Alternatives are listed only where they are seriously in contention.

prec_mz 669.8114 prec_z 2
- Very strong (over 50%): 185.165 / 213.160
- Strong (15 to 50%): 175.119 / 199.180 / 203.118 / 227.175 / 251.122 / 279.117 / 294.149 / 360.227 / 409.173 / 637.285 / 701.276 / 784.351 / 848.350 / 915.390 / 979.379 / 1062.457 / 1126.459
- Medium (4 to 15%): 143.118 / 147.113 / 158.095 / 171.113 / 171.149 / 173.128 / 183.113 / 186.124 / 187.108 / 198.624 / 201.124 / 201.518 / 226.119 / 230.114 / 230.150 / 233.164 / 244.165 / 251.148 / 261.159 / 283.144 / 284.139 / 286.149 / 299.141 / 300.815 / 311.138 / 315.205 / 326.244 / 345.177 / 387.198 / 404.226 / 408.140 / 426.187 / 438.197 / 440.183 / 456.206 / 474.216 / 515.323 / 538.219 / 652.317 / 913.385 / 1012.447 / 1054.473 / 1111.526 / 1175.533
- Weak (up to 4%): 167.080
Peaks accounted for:
  185.165 a2+
  213.160 b2+
  1062.457 y8-CH4SO+
  848.350 y6+
  784.351 y6-CH4SO+
  701.276 y5+
  294.149 y2+
  1126.459 y8+
  915.390 y7-CH4SO+
  360.227 b3+
  637.285 y5-CH4SO+
  979.379 y7+
  409.173 y3+
  345.177 y3-CH4SO+
  230.150 y2-CH4SO+
  538.219 y4+
  474.216 y4-CH4SO+
  147.113 y1+
  426.187 int(FMF)
  440.183 int(FYE)
  408.140 int(YED)
Candidate: VLFMFYEDM(+15.99)K
Confidence: 0.99
Runners-up: none found
PTMs: oxidation on M9; Chemical formula: C63H91N11O17S2; Theoretical neutral mass: 1337.6036 Da; Mass error: +3.5 ppm; Explained intensity: 57%

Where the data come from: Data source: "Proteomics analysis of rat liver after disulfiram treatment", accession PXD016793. In terms of species, the sample is from Rattus norvegicus. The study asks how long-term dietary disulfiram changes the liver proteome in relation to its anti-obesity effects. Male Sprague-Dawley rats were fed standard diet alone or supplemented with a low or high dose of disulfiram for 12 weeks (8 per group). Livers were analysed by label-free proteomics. Sample conditions: strain: Sprague-Dawley; material: liver; treatment: disulfiram; dose: 100 mg/kg body weight; medium: standard diet; time: 12 weeks. The protein sample was treated with trypsin for digestion. Measured on Q Exactive (HCD).